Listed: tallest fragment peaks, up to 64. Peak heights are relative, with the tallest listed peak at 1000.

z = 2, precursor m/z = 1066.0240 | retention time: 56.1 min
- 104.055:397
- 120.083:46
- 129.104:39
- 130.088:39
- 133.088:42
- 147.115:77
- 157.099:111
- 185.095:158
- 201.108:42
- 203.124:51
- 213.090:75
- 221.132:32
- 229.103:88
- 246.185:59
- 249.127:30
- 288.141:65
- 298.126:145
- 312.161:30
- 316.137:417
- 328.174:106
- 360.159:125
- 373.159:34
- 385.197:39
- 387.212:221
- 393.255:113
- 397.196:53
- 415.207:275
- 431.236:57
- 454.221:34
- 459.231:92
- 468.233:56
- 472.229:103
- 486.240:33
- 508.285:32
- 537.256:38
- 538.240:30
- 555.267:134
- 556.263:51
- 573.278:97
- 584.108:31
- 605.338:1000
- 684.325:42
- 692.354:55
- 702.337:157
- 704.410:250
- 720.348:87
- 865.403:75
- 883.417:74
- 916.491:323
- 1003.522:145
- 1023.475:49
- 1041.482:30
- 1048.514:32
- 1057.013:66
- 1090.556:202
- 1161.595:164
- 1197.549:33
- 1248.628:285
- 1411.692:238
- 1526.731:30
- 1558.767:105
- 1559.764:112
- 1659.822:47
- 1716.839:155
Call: SPMVGTFYSASSPDVPDFVK
Match confidence: 99%
Alternative assignments: none
Molecular formula: C97H143N21O31S | Error: +16.6 ppm | From protein: Biotin carboxyl carrier protein of acetyl-CoA carboxylase (accB, A0A1D2L755) | Location: 81-100 | Precursor neutral mass: 2130.033 Da | Order taken from the database: S1-P2, P13-D14
Peak identities: {"y(1)": 147.115, "y(2)": 246.185, "y(3)": 393.255, "y(4)": 508.285, "y(5)": 605.338, "y(6)": 704.410, "y(8)": 916.491, "y(9)": 1003.522, "y(10)": 1090.556, "y(11)": 1161.595, "y(12)": 1248.628, "y(13)": 1411.692, "y(14)": 1558.767, "y(15)": 1659.822, "y(16)": 1716.839, "b(2)": 185.095, "b(3)": 316.137, "b(4)": 415.207, "b(5)": 472.229, "b(6)": 573.278, "b(7)": 720.348, "b(8)": 883.417, "b(10)": 1041.482, "y(1)-H2O": 129.104, "y(1)-NH3": 130.088, "b(3)-H2O": 298.126, "b(4)-H2O": 397.196, "b(5)-H2O": 454.221, "b(6)-H2O": 555.267, "b(7)-H2O": 702.337, "b(8)-H2O": 865.403, "b(10)-H2O": 1023.475, "b(12)-H2O": 1197.549, "a(2)": 157.099, "a(3)": 288.141, "a(4)": 387.212, "a(7)": 692.354, "precursor-H2O++": 1057.013, "int(PM-CO)": 201.108, "int(PD)": 213.090, "int(TF-CO)": 221.132, "int(PM)": 229.103, "int(TF)": 249.127, "int(PDV)": 312.161, "int(PMV)": 328.174, "int(PDF)": 360.159, "int(PMVG)": 385.197, "int(VPDF)": 459.231, "immonium M": 104.055, "immonium F": 120.083, "y(14) 13C": 1559.764}

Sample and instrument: Recorded for this sample: material: bacterial cells; medium: meat simulation medium; time: exponential growth phase. The digest was prepared with trypsin. For these measurements the instrument was Q Exactive HF-X and fragmentation was done by HCD.